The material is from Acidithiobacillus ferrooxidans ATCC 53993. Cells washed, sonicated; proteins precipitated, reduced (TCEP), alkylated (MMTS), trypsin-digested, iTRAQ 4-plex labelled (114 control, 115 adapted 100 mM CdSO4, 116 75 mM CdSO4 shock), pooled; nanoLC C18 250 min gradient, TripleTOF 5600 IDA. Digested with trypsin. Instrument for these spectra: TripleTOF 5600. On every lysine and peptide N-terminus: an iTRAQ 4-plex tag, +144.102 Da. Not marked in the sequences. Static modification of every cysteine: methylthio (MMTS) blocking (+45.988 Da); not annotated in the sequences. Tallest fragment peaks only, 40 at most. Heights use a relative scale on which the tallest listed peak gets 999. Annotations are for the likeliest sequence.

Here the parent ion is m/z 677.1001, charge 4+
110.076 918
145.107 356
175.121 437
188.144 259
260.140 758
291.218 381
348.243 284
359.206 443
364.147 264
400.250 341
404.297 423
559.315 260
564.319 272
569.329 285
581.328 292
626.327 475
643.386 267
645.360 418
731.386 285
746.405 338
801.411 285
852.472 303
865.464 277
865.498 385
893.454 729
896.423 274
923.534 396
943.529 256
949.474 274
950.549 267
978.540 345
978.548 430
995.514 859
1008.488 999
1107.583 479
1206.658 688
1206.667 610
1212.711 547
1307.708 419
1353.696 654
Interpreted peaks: intact tag = 145.107, y1 = 175.121, int DFT = 364.147, y5 = 645.360, b12++ = 731.386, y6 = 746.405, b20+++ = 801.411, b6 = 865.464, y7 = 893.454, b7 = 978.548, y8 = 1008.488, y9 = 1107.583, b9 = 1206.667, b10 = 1307.708
Rank 1: AEHRINIIDTPGHVDFTIEVER 99%
PTMs: only the fixed ones
Error: -12.6 ppm
Matched intensity: 37%
Backbone bonds with an ion: 12 of 21
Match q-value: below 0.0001
Protein: Elongation factor G (fusA, B5ELX6)
Protein positions: 80-101
Organism: Acidithiobacillus ferrooxidans